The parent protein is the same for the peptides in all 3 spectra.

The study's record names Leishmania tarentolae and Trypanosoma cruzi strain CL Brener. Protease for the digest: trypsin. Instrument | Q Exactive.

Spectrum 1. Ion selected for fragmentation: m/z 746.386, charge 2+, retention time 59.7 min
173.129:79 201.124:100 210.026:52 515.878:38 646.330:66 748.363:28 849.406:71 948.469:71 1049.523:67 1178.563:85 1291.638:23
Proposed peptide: TVIETVTDSENKR (0.99)
Ion assignments:
201.12	b2
1178.56	y10
173.13	a2
948.47	y8
849.41	y7
1049.52	y9
646.33	y11++
748.36	y6
1291.64	y11

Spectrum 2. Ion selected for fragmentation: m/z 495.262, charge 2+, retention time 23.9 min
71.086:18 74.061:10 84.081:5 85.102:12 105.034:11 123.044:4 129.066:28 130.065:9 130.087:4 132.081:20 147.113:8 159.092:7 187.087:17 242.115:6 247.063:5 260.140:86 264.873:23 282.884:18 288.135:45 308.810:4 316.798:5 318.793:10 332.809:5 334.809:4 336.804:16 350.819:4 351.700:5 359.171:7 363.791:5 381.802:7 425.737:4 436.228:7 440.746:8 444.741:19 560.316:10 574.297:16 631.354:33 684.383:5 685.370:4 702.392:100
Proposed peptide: TWAAARGEK (0.99)
Ion assignments:
702.39	y7
260.14	a2
288.14	b2
631.35	y6
444.74	y8++
560.32	y5
74.06	a1
147.11	y1
436.23	y8-NH3++
359.17	b3
159.09	immonium W
84.08	immonium K-NH3
351.70	y7++
684.38	y7-H2O
130.09	y1-NH3
685.37	y7-NH3

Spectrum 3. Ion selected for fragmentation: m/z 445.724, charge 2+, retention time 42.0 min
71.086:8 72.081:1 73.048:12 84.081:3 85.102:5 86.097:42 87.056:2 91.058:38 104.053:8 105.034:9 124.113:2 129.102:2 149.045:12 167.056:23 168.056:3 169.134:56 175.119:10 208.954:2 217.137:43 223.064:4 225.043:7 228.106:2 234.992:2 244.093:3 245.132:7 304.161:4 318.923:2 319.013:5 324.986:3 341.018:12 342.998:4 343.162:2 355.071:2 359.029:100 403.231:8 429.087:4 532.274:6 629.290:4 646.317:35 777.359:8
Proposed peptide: LMNEVER (0.99)
Ion assignments:
217.14	a2
86.10	immonium L/I
646.32	y5
175.12	y1
403.23	y3
777.36	y6
104.05	immonium M
245.13	b2
532.27	y4
629.29	y5-NH3
304.16	y2
87.06	immonium N
343.16	NEV internal
72.08	immonium V

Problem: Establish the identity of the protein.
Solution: RRM domain-containing protein (Tc00.1047053508689.20, Q4CUG4, Trypanosoma cruzi).

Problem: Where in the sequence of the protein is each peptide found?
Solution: TVIETVTDSENKR (45-57), LMNEVER (123-129), TWAAARGEK (167-175).

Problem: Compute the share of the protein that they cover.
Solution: Out of 273 residues, 29; that is 11%.